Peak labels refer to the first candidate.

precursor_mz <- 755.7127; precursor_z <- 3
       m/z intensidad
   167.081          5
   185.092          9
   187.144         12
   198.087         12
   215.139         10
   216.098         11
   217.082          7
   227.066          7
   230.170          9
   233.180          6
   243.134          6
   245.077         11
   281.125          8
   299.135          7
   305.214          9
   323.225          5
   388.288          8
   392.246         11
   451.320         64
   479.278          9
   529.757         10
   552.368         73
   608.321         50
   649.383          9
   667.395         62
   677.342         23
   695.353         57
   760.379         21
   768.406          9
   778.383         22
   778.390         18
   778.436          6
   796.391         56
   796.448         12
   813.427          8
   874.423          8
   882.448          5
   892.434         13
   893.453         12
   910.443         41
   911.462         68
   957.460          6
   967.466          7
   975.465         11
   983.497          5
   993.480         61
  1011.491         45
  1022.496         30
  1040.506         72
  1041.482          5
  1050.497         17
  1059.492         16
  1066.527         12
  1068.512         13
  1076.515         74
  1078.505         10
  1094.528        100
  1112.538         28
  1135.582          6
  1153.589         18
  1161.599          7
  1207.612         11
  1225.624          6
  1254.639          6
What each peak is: [(451.320, "y1+ +K(+304.21)"), (552.368, "y2+ +T"), (667.395, "y3+ +D"), (911.462, "y5+ +DE"), (1040.506, "y6+ +E"), (1153.589, "y7+ +I"), (1254.639, "y8+ +T"), (392.246, "b1+ +(+304.21)-S"), (479.278, "b2+ +S"), (608.321, "b3+ +E"), (695.353, "b4+ +S"), (910.443, "b6+ +TN"), (1011.491, "b7+ +T"), (1112.538, "b8+ +T"), (1225.624, "b9+ +I"), (649.383, "y3-H2O+"), (893.453, "y5-H2O+"), (1022.496, "y6-H2O+"), (1135.582, "y7-H2O+"), (677.342, "b4-H2O+"), (778.390, "b5-H2O+"), (892.434, "b6-H2O+"), (993.480, "b7-H2O+"), (1094.528, "b8-H2O+"), (1207.612, "b9-H2O+"), (882.448, "a6+"), (983.497, "a7+"), (187.144, "int(TI-CO)"), (198.087, "int(TN-H2O)"), (215.139, "int(TI)"), (216.098, "int(TN)"), (217.082, "int(SE)"), (227.066, "int(ED-H2O)"), (243.134, "int(IE)"), (245.077, "int(ED)"), (305.214, "tag ion")]
Suggested sequence: (+304.21)-SSESTNTTIEDEDTK(+304.21) (prob. 0.99)
Chemical formula: C80[13C]14H155N19[15N]4O40 | Monoisotopic mass: 2264.1153 Da | Precursor error: +0.4 ppm | Backbone bonds with an ion: 12 of 14 | From protein: Calcium/calmodulin-dependent protein kinase type II subunit alpha (Camk2a, P11275) | Position in protein: 330-344 | Measured neutral mass: 2264.116 Da | Order taken from the database: T5-N6, D11-E12

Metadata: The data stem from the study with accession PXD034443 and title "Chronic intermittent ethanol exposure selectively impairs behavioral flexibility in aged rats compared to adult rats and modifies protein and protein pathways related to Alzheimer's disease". Origin (species): Rattus norvegicus. Sample conditions: material: hippocampus; time: aged (70 weeks old at start); tmt mix: ethanol gavage and water gavage rats; fraction: 5. The digesting enzyme was trypsin. MS/MS acquired on Q Exactive HF.